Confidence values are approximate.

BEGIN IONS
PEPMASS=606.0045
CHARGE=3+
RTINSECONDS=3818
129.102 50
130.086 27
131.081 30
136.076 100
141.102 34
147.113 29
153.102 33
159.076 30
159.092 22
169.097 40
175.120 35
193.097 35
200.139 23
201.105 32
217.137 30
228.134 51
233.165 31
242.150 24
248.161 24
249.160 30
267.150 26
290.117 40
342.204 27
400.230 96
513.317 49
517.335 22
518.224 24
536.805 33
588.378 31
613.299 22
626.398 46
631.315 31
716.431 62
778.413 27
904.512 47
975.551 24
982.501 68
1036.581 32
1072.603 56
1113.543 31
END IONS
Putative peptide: SAMLN[Deamidated]IIPASTGAAVAVTK - 95%
Calculated mass: 1814.9812 Da
Error: +5.8 ppm
Explained intensity: 51%
Bond coverage: 12 of 18
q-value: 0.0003
Observed mass: 1814.992 Da
Order taken from the database: S1-A2, L4-N5, S10-T11, G12-A13, V15-V17
What each peak is:
| m/z | ion |
|---|---|
| 982.501 | b10-NH3 |
| 716.431 | y8 |
| 1072.603 | y12 |
| 129.102 | y1-H2O |
| 904.512 | y10 |
| 290.117 | b3 |
| 169.097 | PA internal |
| 141.102 | PA-CO internal |
| 536.805 | y12 2+ |
| 631.315 | b6 |
| 588.378 | y6 |
| 159.076 | b2 |
| 131.081 | a2 |
| 147.113 | y1 |
| 130.086 | y1-NH3 |
| 342.204 | LN[Deamidated]I internal |
| 242.150 | AAV internal |
| 975.551 | y11 |
| 518.224 | b5 |
| 248.161 | y2 |
| 613.299 | b6-H2O |
| 517.335 | y5 |

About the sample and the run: The biological material was derived from Maribacter sp. MAR_2009_72. Recorded for this sample: strain: MAR_2009_72 (DSM 29384); material: cells; medium: HaHa_100V with 0.3 g/L casamino acids; treatment: galactose; dose: 2 g/L; time: harvest at OD600 0.25. Digestion of the proteins employed trypsin. Fragmentation: HCD; instrument: Q Exactive HF.